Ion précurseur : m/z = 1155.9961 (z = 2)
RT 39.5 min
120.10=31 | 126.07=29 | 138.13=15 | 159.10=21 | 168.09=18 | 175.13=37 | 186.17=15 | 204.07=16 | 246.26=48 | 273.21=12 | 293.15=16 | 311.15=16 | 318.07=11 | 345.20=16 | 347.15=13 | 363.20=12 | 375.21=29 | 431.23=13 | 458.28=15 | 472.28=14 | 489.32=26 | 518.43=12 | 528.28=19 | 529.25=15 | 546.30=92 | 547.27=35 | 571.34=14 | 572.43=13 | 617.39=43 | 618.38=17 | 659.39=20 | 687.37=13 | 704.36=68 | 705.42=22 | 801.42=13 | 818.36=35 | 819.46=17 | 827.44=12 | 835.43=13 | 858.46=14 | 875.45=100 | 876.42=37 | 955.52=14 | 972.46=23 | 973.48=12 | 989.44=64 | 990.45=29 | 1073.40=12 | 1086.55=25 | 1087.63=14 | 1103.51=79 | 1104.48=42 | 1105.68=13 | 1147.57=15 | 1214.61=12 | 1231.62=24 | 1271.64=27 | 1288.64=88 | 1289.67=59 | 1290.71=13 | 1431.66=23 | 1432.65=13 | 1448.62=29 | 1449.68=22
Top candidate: IGFGTGGSWC[Carbamidomethyl]GQNNGNSAGNEAR
Match confidence: very strong, 99%
Monoisotopic mass: 2309.9832 Da | Precursor mass error: -2.4 ppm | Intensity explained: 75% | Cleavages seen: 14 of 22 | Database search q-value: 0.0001 | Precursor neutral mass: 2309.978 Da
Fragment annotation:
120.10,imm. F
159.10,imm. W
175.13,y1
246.26,y2
318.07,b3
347.15,a4
375.21,y3 or b4
458.28,b5-H2O
472.28,y4-NH3
489.32,y4
528.28,y5-H2O
546.30,y5
547.27,y5 isotope
617.39,y6
618.38,y6 isotope
659.39,b8-H2O
687.37,y7-NH3
704.36,y7
705.42,y7 isotope
801.42,y8-NH3
818.36,y8
819.46,y8 isotope
835.43,a9
858.46,y9-NH3
875.45,y9
876.42,y9 isotope
972.46,y10-NH3
973.48,y10-NH3 isotope
989.44,y10
990.45,y10 isotope
1103.51,y11
1104.48,y11 isotope
1231.62,y12
1288.64,y13
1289.67,y13 isotope
1448.62,y14
1449.68,y14 isotope

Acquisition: This sample is of Exaiptasia diaphana origin. Sample conditions: material: host tissue fraction (symbionts removed). The protease here was trypsin. Run on Orbitrap Fusion Lumos, fragmented with HCD. Fragment tolerance: 0.5 m/z.